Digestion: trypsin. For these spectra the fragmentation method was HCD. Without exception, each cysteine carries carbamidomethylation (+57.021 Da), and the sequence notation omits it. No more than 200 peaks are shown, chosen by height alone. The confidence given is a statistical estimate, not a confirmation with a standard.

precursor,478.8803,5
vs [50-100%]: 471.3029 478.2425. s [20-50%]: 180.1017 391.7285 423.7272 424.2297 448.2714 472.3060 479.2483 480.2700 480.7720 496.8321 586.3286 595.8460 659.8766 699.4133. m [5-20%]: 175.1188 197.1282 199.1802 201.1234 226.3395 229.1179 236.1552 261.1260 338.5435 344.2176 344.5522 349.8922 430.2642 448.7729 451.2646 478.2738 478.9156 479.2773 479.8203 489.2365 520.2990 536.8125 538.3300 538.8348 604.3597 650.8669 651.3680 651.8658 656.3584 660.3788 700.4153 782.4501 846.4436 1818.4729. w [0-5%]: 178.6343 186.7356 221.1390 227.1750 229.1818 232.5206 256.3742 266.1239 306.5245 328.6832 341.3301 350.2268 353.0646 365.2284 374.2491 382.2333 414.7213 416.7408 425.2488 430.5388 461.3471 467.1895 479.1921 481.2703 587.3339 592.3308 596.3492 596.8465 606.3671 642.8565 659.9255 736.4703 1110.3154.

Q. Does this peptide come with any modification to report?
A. Yes, this peptide has oxidation on M14.

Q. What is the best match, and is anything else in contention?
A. KVHQLKDLLDQILM(+15.99)LDPAKR
Estimated confidence: 99%

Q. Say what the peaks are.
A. y1 = 175.1188, internal LL-CO = 199.1802, internal DL-CO = 201.1234, internal LL = 227.1750, internal DL = 229.1179, y4++ = 236.1552, internal LM(+15.99) = 261.1260, internal HQ = 266.1239, b3 = 365.2284, y3 = 374.2491, y7-CH4SO++ = 391.7285, y7-H2O++ = 414.7213, b7-NH3++ = 416.7408, y7++ = 423.7272, y7++ 13C = 424.2297, b7++ = 425.2488, y4 = 471.3029, y4 13C = 472.3060, internal VHQL = 478.2738, internal LM(+15.99)LD = 489.2365, y9++ = 536.8125, b9++ = 538.3300, y5 = 586.3286, y5 13C = 587.3339, y10-NH3++ = 592.3308, b10++ = 595.8460, b10++ 13C = 596.3492, b10++ 13C2 = 596.8465, b5 = 606.3671, b11-H2O++ = 650.8669, b11-NH3++ = 651.3680, b11-NH3++ 13C = 651.8658, b11++ = 659.8766, b11++ 13C = 660.3788, y6 = 699.4133, y6 13C = 700.4153, y7-CH4SO = 782.4501, y7 = 846.4436

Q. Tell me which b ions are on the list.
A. b3, b5, b7, b9, b10 and b11.

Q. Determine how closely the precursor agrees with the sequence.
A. Calculated m/z 478.8776 implies an error of +5.7 ppm.